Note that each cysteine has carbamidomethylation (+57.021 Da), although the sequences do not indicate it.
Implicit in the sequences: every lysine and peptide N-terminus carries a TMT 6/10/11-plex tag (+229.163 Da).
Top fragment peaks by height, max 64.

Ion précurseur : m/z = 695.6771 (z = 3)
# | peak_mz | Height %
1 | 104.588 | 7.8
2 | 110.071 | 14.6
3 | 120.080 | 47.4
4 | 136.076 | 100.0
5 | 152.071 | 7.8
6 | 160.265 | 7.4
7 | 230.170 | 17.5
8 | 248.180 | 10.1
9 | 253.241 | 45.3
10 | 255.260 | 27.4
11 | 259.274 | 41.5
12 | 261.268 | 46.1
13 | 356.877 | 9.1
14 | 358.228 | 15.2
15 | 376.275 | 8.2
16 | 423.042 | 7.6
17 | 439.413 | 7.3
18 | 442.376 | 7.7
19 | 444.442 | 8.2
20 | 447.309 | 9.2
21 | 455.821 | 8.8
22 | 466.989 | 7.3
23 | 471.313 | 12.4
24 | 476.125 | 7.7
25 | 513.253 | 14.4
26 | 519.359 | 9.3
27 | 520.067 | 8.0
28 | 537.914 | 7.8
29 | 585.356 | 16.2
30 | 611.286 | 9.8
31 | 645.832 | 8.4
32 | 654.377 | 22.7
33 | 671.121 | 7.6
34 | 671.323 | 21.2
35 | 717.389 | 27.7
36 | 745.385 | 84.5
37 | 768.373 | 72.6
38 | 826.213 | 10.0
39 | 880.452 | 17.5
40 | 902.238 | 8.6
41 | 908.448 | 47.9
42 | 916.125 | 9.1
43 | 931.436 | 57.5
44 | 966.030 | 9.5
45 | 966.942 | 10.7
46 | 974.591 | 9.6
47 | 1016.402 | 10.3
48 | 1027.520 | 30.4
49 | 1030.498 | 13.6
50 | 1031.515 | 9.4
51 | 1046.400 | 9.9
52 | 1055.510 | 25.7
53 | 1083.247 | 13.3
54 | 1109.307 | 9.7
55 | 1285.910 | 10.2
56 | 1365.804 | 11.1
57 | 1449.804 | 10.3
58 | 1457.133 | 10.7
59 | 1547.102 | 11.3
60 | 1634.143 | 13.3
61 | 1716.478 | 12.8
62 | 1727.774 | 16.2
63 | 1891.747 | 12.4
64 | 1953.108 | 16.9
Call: QLGGCYFVYPSASHNR - 99%
Formula: C90[13C]4H138N25[15N]O26S | Monoisotopic mass: 2084.0101 Da | Protein: HD/PDEase domain-containing protein (MGAL_10B071636, A0A8B6D8M3) | Protein's organism: Mytilus galloprovincialis | Stretches of unproven order: S11-A12, S13-R16
Identified fragments:
513.253 → y4
671.323 → y6
768.373 → y7
931.436 → y8
1030.498 → y9
358.228 → b1
471.313 → b2
585.356 → b4
745.385 → b5
908.448 → b6
1055.510 → b7
717.389 → a5
880.452 → a6
1027.520 → a7
110.071 → imm. H
120.080 → imm. F
136.076 → imm. Y
230.170 → whole tag

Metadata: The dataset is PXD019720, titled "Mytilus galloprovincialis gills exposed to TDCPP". Biological source: Mytilus galloprovincialis. Conditions of this sample: run type: fraction series; material: gills; mixed conditions: control, solvent control (acetone) and TDCPP 10 µg/L at 7 and 28 days; extract: high pH reversed-phase peptide fraction; fraction: fraction 8. Proteolytic enzyme: trypsin. Instrument of acquisition: LTQ Orbitrap Elite.